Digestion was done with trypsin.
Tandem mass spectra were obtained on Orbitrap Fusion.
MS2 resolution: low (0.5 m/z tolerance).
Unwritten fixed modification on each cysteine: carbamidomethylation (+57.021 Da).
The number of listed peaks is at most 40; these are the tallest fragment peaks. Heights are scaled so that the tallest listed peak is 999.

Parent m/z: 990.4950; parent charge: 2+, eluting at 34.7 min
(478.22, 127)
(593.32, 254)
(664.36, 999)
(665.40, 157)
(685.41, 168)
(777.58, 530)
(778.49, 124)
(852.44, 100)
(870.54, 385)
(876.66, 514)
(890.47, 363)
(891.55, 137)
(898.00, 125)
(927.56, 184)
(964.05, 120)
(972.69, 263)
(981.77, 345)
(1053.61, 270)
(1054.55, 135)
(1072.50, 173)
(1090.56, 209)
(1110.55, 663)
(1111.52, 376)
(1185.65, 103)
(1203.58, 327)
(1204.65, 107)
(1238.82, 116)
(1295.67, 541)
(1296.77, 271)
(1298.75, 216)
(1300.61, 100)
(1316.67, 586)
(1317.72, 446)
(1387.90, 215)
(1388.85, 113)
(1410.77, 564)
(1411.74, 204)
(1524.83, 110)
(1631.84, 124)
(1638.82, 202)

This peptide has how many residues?
18 residues.

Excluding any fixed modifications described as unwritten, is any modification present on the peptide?
No, none to report.

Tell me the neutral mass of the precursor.
The expression (m/z − 1.00728) × 2 evaluates to 1978.975 Da.

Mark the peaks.
478.22 (y4), 593.32 (y5 +D), 664.36 (y6 +A), 777.58 (y7 +I), 890.47 (y8 +L), 1053.61 (y9 +Y), 1110.55 (y10 +G), 1238.82 (y11 +Q), 1295.67 (y12 +G), 1410.77 (y13 +D), 1638.82 (y15 +DL), 876.66 (y16^2+ +L), 685.41 (b6), 870.54 (b8 +GQ), 927.56 (b9 +G), 1090.56 (b10 +Y), 1203.58 (b11 +L), 1316.67 (b12 +I), 1387.90 (b13 +A), 1631.84 (b15 +DE), 852.44 (b8-H2O), 1072.50 (b10-H2O), 1185.65 (b11-H2O), 1298.75 (b12-H2O), 981.77 (precursor-H2O^2+), 665.40 (y6 isotope), 778.49 (y7 isotope), 891.55 (y8 isotope), 1054.55 (y9 isotope), 1111.52 (y10 isotope), 1204.65 (b11 isotope), 1296.77 (y12 isotope), 1317.72 (b12 isotope), 1388.85 (b13 isotope), 1411.74 (y13 isotope)

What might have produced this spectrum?
DILDLDGQGYLIADETTK
Match probability: 99%
Other candidates: none

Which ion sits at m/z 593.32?
Identity of m/z 593.32: y5 - the last 5 residues (DETTK), charge 1+.